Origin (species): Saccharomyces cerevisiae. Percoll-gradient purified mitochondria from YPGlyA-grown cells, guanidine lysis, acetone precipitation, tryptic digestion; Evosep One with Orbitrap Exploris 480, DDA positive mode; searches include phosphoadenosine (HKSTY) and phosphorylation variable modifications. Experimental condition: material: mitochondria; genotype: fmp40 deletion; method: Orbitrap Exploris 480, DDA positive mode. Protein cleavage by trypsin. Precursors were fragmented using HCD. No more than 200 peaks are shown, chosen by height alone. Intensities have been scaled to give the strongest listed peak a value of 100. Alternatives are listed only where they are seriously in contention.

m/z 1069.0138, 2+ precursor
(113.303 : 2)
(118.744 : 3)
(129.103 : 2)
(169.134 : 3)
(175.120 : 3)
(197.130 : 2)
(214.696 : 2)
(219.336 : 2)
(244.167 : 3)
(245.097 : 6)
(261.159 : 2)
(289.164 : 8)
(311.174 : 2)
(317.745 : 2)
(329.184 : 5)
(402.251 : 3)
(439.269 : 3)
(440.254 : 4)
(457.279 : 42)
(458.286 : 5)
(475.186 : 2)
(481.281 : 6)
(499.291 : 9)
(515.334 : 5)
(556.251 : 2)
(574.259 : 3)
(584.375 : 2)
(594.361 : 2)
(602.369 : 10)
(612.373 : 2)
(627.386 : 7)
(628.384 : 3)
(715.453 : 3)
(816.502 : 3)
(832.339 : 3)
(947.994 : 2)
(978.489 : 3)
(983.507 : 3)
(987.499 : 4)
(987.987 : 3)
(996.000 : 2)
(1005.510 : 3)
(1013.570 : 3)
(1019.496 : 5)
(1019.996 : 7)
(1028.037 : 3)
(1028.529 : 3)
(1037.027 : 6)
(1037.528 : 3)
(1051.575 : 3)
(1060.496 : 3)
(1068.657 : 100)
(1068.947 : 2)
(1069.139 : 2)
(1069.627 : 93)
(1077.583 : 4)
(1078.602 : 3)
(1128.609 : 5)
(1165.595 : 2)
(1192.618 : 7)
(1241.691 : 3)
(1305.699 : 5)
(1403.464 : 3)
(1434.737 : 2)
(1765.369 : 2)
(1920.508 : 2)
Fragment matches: 169.134 = a2, 175.120 = y1, 197.130 = b2, 289.164 = y2, 402.251 = y3, 515.334 = y4, 556.251 = b5-H2O, 574.259 = b5, 602.369 = y5, 715.453 = y6, 816.502 = y7, 832.339 = b7, 1019.496 = y17²⁺, 1019.996 = y17²⁺ M+1, 1037.027 = parent-CH4SO²⁺, 1037.528 = parent-CH4SO²⁺ M+1, 1060.496 = parent-NH3²⁺, 1077.583 = y9, 1128.609 = y10-CH4SO, 1192.618 = y10, 1241.691 = y11-CH4SO, 1305.699 = y11, 1434.737 = y12
Candidate peptides:
1. VPM[+15.9949]TEEELDNM[+15.9949]TLSLINR 0.99
Modified residues: oxidation on M3 and oxidation on M11; Molecular formula: C88H149N23O34S2; Theoretical neutral mass: 2136.0079 Da; Precursor error: +2.4 ppm; Explained intensity: 22%; Bond coverage: 14 of 17